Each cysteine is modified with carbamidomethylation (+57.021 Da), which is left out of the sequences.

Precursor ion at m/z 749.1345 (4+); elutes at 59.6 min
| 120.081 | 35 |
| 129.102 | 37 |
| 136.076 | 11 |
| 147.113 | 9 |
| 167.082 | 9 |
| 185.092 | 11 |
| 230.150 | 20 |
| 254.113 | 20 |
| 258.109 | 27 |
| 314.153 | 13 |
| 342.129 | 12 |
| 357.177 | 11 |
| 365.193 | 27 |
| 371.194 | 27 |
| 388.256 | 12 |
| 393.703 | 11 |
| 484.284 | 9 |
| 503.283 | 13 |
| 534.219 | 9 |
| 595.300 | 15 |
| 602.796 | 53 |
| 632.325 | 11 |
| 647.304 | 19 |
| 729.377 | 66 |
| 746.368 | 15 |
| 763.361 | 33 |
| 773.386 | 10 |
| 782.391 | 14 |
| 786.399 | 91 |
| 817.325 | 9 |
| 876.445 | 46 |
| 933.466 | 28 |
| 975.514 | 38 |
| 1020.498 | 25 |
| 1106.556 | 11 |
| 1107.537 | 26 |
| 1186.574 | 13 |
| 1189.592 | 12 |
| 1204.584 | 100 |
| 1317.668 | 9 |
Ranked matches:
#1 TKPDGTYIVMTVQELLPSSFGPEDLQK (prob. 0.99)
Calculated mass: 2992.5103 Da
Precursor mass error: -0.5 ppm
Protein match: Cytidine deaminase (CDA, P32320)
Residues the ladder does not order: T1-K2, P3-Y7, T11-E14, L25-Q26
Peak labels: immonium F at 120.08 | y1-H2O at 129.10 | immonium Y at 136.08 | y1 at 147.11 | internal-PS-H2O at 167.08 | internal-PS at 185.09 | b2 at 230.15 | internal-QE at 258.11 | internal-PED at 342.13 | internal-VQE at 357.18 | y6^2 at 365.19 | internal-QEL at 371.19 | y3 at 388.26 | y7^2 at 393.70 | y4 at 503.28 | internal-PDGTY at 534.22 | b11-H2O^2 at 595.30 | y11^2 at 602.80 | y5 at 632.33 | internal-PDGTYI at 647.30 | y6 at 729.38 | b7 at 763.36 | b14-H2O^2 at 773.39 | b14^2 at 782.39 | y7 at 786.40 | b8 at 876.45 | y8 at 933.47 | b9 at 975.51 | y9 at 1020.50 | b10 at 1106.56 | y10 at 1107.54 | y11-H2O at 1186.57 | b11-H2O at 1189.59 | y11 at 1204.58 | y12 at 1317.67

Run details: Sample source (organism): Homo sapiens. The fragmentation method was HCD.